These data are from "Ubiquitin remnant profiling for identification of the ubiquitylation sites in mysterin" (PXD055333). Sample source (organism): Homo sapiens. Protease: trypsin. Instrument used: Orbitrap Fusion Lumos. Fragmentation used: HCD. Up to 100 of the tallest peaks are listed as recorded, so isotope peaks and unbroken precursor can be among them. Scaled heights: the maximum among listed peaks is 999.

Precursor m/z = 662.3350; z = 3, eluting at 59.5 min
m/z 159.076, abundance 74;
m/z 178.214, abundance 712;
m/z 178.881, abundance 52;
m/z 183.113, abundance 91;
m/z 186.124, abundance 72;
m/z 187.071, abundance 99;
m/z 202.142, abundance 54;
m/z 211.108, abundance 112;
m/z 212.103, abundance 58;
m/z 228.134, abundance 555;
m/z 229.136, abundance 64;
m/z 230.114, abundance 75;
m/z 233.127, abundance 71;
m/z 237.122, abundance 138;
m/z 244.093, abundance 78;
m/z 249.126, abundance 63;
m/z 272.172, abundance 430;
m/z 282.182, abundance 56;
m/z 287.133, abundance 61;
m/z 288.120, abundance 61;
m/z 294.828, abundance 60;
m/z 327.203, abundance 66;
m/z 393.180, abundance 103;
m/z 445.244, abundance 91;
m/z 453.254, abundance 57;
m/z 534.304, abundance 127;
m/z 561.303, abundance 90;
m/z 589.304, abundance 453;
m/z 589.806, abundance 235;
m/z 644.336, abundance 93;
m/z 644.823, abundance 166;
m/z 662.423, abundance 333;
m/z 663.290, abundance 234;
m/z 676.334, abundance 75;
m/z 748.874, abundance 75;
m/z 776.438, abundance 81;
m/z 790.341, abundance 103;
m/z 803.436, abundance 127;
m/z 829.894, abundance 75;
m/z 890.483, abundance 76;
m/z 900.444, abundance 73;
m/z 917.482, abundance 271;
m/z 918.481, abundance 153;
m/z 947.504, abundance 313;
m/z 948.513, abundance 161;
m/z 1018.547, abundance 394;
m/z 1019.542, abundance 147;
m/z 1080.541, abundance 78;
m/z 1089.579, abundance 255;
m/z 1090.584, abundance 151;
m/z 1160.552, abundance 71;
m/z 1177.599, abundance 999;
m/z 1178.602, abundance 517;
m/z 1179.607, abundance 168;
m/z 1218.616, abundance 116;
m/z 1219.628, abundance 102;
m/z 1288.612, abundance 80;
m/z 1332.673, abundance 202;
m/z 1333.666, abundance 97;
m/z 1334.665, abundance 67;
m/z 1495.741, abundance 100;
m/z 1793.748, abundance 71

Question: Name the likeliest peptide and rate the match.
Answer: INVYYNEAAGNK[GG]YVPR 0.99

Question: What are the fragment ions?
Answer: 272.172 [y2] | 186.124 [y3(2+)] | 534.304 [y4] | 776.438 [y5] | 890.483 [y6] | 947.504 [y7] | 1018.547 [y8] | 1089.579 [y9] | 1218.616 [y10] | 1332.673 [y11] | 1495.741 [y12] | 829.894 [y13(2+)] | 228.134 [b2] | 327.203 [b3] | 211.108 [b2-NH3] | 229.136 [b2 iso1] | 948.513 [y7 iso1] | 1019.542 [y8 iso1] | 1090.584 [y9 iso1] | 1219.628 [y10 iso1] | 1333.666 [y11 iso1] | 1334.665 [y11 iso2]

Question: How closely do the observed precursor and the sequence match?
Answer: That is an error of +1.5 ppm, since the calculated m/z is 662.3340.

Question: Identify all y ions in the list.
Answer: y2, y3, y4, y5, y6, y7, y8, y9, y10, y11, y12 and y13.

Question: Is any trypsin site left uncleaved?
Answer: No, none.